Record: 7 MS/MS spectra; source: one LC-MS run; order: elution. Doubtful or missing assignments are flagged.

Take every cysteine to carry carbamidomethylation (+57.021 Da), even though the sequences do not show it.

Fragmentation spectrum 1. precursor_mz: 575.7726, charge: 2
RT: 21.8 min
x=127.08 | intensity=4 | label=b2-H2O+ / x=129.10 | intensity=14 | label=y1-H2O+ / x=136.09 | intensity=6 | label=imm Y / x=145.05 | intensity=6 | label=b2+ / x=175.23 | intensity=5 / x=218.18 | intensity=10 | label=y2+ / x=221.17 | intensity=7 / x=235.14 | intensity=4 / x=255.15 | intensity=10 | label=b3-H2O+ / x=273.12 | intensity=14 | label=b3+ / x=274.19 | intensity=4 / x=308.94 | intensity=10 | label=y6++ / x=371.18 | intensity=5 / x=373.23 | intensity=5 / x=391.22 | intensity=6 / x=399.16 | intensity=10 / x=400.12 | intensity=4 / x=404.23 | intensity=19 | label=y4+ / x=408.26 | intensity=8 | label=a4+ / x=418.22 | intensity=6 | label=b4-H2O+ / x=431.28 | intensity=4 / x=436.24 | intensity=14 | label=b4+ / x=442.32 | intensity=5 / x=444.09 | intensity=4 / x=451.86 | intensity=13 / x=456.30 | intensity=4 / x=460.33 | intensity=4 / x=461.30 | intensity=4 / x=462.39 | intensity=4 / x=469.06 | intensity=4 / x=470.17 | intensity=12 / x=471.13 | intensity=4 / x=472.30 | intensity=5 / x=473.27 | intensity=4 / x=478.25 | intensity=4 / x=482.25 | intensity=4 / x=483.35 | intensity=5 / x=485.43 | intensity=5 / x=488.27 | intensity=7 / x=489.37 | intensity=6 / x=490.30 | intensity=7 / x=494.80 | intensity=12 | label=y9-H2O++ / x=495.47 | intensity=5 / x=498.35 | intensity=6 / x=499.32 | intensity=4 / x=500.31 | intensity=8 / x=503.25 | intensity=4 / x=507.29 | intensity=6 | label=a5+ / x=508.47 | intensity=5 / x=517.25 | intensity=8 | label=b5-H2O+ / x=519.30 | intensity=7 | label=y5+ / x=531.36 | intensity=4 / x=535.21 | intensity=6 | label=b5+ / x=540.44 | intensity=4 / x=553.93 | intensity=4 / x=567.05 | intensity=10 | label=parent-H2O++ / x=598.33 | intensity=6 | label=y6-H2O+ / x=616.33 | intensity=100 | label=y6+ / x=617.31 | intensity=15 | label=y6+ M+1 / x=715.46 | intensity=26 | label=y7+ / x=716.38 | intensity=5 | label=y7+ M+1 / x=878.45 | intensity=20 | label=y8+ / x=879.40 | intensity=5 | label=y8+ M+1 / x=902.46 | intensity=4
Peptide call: GSQYVPDGEAK
Match probability: 0.99
PTMs: none; Share of listed intensity explained: 63%; Cleavages seen: 7 of 10; Protein: Insulinase family protein (N4G62_08800, A0ABU5LQB8)

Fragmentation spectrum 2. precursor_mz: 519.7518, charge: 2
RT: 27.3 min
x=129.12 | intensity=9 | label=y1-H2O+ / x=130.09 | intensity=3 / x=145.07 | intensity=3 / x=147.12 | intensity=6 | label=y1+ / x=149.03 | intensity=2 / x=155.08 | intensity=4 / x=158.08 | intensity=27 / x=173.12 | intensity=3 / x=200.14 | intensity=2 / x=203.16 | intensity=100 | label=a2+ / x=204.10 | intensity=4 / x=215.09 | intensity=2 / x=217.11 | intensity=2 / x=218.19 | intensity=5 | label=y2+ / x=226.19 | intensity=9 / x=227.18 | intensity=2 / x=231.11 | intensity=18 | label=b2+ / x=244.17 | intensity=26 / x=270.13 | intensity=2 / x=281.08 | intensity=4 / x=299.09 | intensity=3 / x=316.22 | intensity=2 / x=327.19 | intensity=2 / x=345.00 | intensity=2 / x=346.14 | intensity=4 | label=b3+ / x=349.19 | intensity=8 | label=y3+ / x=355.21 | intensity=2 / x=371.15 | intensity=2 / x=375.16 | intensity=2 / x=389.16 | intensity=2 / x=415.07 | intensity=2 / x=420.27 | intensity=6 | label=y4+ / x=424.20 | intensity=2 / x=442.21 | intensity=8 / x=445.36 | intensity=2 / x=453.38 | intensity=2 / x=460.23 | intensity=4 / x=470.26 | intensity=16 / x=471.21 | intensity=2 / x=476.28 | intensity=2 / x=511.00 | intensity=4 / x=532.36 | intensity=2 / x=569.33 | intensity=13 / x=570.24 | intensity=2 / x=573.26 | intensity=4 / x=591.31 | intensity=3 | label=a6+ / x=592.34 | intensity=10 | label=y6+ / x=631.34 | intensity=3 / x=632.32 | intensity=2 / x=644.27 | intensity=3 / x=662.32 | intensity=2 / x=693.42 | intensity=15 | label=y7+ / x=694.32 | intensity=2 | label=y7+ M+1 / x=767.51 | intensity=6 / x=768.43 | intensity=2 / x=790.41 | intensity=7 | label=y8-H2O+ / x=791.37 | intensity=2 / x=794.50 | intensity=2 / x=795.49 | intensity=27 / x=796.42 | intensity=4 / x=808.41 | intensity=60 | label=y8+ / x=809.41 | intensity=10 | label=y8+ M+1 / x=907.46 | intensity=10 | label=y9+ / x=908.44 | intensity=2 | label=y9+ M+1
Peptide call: MVDTATAMAK
Match probability: 0.99
PTMs: none; Share of listed intensity explained: 55%; Cleavages seen: 8 of 9

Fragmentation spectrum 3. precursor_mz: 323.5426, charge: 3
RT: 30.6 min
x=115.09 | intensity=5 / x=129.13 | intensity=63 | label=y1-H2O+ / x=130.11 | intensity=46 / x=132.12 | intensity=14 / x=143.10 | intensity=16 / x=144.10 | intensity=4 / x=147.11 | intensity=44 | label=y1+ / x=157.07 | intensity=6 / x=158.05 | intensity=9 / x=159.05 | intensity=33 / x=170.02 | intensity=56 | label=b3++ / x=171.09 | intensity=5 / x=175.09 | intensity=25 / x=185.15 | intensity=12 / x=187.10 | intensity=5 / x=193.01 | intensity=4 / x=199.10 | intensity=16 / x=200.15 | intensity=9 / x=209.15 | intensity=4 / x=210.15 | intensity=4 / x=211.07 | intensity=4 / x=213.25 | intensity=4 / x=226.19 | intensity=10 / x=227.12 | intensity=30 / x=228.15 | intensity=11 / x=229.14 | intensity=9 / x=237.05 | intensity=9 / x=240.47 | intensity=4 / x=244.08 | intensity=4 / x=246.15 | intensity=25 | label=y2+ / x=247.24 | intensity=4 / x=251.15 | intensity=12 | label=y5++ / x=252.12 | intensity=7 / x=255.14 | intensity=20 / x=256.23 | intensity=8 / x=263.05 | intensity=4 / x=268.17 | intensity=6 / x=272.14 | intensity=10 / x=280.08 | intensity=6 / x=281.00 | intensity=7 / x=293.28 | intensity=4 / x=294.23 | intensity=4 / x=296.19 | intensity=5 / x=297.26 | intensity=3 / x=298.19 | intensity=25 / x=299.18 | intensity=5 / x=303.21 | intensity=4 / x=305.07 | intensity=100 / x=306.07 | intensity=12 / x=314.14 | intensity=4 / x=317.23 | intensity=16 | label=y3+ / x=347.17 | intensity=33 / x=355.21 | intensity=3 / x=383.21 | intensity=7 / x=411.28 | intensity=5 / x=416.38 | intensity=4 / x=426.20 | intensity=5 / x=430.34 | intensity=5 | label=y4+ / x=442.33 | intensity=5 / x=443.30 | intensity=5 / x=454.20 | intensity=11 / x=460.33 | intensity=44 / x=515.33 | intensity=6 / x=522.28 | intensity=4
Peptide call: LKPEALAVK
Match probability: 0.60
Next best: ALLKPEAVK 0.35

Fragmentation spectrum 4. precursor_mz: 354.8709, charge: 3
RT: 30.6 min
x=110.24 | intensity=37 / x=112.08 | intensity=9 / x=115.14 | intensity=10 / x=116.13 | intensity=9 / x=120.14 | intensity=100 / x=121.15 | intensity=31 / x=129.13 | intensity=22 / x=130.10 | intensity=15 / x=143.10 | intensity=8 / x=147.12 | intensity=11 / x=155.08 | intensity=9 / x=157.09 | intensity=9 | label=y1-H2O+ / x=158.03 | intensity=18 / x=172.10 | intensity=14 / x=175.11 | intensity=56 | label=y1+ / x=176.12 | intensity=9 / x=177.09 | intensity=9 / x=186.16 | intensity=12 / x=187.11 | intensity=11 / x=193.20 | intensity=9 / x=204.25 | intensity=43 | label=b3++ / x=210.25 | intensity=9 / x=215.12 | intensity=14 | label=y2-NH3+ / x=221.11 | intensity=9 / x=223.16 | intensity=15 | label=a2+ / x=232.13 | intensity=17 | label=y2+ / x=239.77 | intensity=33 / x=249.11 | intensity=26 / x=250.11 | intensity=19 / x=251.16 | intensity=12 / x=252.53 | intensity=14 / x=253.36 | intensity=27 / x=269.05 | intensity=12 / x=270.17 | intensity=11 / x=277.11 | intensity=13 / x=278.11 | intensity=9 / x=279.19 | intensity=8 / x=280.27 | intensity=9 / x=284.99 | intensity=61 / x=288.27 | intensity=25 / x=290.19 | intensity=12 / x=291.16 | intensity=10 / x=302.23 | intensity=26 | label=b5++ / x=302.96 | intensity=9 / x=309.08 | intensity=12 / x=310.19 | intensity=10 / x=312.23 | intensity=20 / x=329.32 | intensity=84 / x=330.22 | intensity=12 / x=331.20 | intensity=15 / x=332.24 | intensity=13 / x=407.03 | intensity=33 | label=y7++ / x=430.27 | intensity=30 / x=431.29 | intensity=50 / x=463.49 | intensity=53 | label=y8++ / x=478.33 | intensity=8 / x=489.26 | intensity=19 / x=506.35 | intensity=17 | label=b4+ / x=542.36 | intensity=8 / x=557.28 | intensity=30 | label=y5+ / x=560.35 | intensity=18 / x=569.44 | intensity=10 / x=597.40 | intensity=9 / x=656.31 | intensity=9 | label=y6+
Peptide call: HIRVPMPGR
Match probability: 0.99
PTMs: none; Share of listed intensity explained: 25%; Cleavages seen: 7 of 8

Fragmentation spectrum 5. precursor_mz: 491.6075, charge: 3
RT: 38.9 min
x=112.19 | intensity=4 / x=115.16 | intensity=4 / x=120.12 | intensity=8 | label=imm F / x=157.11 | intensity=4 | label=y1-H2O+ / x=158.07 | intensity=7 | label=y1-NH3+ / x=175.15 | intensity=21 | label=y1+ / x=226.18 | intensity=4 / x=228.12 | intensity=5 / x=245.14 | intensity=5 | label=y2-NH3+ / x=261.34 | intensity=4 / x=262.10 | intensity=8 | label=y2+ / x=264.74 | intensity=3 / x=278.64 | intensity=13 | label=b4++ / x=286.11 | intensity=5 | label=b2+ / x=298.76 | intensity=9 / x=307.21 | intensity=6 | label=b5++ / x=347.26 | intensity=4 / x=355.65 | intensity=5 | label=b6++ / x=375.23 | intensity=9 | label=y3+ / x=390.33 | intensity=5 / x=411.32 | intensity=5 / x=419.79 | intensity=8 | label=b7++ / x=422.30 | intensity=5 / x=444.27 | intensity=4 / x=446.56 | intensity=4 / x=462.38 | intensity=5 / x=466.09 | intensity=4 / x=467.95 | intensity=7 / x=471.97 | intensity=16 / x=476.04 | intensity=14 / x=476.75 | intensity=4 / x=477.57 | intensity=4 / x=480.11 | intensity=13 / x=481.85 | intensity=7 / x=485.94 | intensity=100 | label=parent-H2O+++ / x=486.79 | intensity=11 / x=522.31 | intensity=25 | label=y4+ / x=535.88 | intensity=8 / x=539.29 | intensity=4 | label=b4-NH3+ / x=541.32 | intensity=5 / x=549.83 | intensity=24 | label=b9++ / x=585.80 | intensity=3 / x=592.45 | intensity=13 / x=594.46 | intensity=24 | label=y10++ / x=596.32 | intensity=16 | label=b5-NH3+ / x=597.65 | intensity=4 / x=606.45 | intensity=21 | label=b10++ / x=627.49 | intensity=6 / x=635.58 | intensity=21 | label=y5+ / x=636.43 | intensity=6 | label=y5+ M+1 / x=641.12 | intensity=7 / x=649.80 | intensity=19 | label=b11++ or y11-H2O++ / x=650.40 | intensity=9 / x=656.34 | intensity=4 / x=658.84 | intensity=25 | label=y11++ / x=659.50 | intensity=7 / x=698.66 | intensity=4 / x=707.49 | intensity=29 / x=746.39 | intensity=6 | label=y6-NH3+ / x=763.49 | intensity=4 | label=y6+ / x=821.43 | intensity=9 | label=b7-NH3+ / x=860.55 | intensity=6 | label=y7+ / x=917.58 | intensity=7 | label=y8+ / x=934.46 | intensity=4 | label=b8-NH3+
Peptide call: RENRGPQIFLSR
Match probability: 0.99
PTMs: none; Share of listed intensity explained: 63%; Cleavages seen: 10 of 11

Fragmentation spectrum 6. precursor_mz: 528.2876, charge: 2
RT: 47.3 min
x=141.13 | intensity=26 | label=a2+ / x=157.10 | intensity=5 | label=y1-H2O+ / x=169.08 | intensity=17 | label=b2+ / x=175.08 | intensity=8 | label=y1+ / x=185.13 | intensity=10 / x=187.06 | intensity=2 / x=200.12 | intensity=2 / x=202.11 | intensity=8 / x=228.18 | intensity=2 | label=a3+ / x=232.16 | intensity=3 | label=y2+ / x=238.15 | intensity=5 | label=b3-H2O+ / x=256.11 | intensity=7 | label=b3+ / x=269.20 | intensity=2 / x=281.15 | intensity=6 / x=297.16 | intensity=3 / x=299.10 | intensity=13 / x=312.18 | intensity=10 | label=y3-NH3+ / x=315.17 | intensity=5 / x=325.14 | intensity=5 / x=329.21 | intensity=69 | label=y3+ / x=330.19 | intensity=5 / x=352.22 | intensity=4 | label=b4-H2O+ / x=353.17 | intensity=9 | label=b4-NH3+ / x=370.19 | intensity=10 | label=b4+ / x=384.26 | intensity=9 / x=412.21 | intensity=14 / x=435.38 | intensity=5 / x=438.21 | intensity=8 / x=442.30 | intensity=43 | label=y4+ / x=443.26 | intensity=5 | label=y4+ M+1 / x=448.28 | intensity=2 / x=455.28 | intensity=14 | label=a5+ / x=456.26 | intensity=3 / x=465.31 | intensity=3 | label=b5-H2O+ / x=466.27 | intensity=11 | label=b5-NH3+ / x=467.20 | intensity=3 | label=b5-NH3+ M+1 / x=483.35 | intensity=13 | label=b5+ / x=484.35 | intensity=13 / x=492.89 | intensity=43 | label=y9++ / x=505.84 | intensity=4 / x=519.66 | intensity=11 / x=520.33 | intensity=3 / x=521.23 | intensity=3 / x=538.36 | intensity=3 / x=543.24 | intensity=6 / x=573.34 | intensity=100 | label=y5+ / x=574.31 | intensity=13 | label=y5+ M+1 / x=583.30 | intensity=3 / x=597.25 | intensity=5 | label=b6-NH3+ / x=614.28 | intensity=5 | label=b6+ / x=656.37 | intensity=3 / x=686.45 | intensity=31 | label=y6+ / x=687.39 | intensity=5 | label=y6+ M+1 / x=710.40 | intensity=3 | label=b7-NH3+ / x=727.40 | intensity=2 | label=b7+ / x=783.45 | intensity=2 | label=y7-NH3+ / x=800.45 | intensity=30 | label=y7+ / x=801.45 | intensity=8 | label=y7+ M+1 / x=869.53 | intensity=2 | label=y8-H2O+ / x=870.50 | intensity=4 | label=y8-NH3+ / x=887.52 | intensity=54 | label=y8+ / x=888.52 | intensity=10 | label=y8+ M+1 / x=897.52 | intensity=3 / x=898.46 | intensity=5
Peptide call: APSNLMIPGR
Match probability: 0.99
PTMs: none; Share of listed intensity explained: 79%; Cleavages seen: 9 of 9

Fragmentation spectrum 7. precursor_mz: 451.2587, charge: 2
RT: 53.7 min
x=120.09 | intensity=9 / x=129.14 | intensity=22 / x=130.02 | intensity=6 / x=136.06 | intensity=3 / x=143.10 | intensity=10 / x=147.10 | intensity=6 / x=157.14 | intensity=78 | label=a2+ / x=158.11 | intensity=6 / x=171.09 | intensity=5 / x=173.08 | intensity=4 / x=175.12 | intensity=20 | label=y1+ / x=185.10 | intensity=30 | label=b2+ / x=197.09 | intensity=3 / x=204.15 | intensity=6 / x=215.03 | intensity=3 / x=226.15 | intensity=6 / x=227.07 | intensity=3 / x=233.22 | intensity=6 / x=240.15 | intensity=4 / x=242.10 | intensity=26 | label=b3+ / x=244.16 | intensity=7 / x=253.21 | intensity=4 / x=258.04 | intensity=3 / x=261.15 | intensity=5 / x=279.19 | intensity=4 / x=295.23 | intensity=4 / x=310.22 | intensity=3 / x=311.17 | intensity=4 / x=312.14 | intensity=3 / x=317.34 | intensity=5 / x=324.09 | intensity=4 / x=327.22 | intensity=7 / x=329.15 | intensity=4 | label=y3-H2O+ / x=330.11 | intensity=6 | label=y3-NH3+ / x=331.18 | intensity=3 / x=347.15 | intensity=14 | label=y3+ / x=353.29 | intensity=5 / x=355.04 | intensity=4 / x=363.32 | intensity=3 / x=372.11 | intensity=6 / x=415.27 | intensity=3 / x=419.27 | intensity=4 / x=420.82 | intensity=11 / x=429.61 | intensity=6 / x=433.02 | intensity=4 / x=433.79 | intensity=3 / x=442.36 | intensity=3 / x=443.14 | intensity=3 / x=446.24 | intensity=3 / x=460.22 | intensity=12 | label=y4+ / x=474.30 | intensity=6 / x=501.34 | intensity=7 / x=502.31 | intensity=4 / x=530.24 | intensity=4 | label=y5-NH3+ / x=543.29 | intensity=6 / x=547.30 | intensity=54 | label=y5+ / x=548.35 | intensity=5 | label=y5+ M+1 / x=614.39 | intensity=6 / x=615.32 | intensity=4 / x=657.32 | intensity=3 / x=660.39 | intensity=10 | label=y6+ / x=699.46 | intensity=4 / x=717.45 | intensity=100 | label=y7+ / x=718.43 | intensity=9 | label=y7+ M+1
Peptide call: ALGLSLGDR
Match probability: 0.99
PTMs: none; Share of listed intensity explained: 59%; Cleavages seen: 6 of 8; Protein: Type II toxin-antitoxin system VapC family toxin (HKX05_20090, A0A7Y7QZR6)

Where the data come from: The study covers Rhizobium sp. Leaf68 and Sphingomonas sp. Leaf257. The digestion used trypsin. Instrument: Orbitrap Fusion (fragmentation by HCD). The fragment scans are low resolution (about ±0.5 m/z).